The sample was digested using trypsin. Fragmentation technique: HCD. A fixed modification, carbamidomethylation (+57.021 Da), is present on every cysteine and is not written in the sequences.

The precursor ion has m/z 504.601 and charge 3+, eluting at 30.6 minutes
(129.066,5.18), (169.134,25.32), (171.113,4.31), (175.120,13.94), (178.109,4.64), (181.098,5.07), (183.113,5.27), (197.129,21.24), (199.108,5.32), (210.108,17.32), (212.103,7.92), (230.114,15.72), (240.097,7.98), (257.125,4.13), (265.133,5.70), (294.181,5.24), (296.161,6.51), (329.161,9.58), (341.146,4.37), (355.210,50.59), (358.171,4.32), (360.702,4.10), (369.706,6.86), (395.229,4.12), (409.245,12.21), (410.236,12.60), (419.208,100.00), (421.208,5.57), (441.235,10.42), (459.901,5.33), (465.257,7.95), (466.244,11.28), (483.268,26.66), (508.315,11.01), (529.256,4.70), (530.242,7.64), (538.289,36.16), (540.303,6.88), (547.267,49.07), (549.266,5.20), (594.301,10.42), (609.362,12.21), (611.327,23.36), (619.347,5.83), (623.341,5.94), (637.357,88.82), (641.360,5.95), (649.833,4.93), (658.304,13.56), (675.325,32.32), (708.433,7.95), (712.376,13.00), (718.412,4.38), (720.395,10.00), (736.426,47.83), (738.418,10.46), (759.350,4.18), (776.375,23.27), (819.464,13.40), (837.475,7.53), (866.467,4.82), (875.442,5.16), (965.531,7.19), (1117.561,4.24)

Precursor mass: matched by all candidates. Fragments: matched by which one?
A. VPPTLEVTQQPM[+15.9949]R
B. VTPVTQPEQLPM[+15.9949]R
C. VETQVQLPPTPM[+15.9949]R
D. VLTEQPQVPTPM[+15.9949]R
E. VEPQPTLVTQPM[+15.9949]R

Result: A, VPPTLEVTQQPM[+15.9949]R.

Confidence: 0.95
Ion assignments: 419.208 [y3] | 637.357 [b6] | 355.210 [y3-CH4SO] | 547.267 [y4] | 736.426 [b7] | 538.289 [PPTLE internal] | 675.325 [y5] | 483.268 [y4-CH4SO] | 169.134 [a2] | 611.327 [y5-CH4SO] | 776.375 [y6] | 197.129 [b2] | 210.108 [y3++] | 230.114 [TQ internal] | 175.120 [y1] | 658.304 [y5-NH3] | 819.464 [b8-H2O] | 712.376 [y6-CH4SO] | 609.362 [a6] | 409.245 [PPTL internal] | 508.315 [b5] | 441.235 [PTLE internal] | 708.433 [a7] | 212.103 [TQ-H2O internal] | 530.242 [y4-NH3] | 837.475 [b8] | 965.531 [b9] | 540.303 [PTLEV internal] | 296.161 [PPT internal] | 619.347 [b6-H2O] | 199.108 [PT internal] | 294.181 [b3] | 875.442 [y7] | 181.098 [PT-H2O internal] | 529.256 [y4-H2O] | 178.109 [y3-CH4SO++] | 718.412 [b7-H2O] | 358.171 [TQQ internal] | 171.113 [PT-CO internal] | 1117.561 [y9] | 759.350 [y6-NH3] | 257.125 [QQ internal] | 395.229 [b4]